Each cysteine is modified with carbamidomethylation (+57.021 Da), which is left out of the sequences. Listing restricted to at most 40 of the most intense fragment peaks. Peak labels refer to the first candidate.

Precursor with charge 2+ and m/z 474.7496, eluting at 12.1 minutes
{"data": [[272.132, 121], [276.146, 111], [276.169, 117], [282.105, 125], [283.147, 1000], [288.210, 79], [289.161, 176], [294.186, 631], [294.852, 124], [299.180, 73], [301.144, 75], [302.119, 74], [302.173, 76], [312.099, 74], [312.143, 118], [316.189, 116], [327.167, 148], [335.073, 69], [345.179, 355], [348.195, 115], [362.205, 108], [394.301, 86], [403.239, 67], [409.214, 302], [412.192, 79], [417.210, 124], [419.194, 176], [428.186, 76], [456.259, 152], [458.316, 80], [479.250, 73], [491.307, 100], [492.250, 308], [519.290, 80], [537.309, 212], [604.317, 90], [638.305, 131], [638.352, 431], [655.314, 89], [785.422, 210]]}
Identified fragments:
| m/z | ion |
|---|---|
| 294.19 | y(2) +FK |
| 409.21 | y(3) +D |
| 537.31 | y(4) +K |
| 638.35 | y(5) +T |
| 785.42 | y(6) +F |
| 412.19 | b(3) +YFT |
| 655.31 | b(5) +KD |
| 519.29 | y(4)-H2O |
| 283.15 | a(2) |
| 345.18 | int(TKD) |
| 492.25 | int(FTKD) |
Shortlist:
* YFTKDFK (prob. 99%)
Modifications: none
Calculated mass: 947.4753 Da
Share of listed intensity explained: 55%
Backbone bonds with an ion: 5 of 6
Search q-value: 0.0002
Precursor neutral mass: 947.485 Da

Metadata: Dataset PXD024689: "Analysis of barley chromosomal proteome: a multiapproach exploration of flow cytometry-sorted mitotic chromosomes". The specimen is from Hordeum vulgare. Formaldehyde-fixed flow-sorted chromosomes were decrosslinked by heat, DNA digested by nuclease, proteins digested with trypsin in-gel or in-solution, peptides fractionated by SCX or reversed-phase microgradient, then nanoLC-MS/MS on a maXis UHR-Q-TOF, top-5 data-dependent CID. Sample details: strain: Morex. The digest was prepared with trypsin. Spectra were acquired on maXis.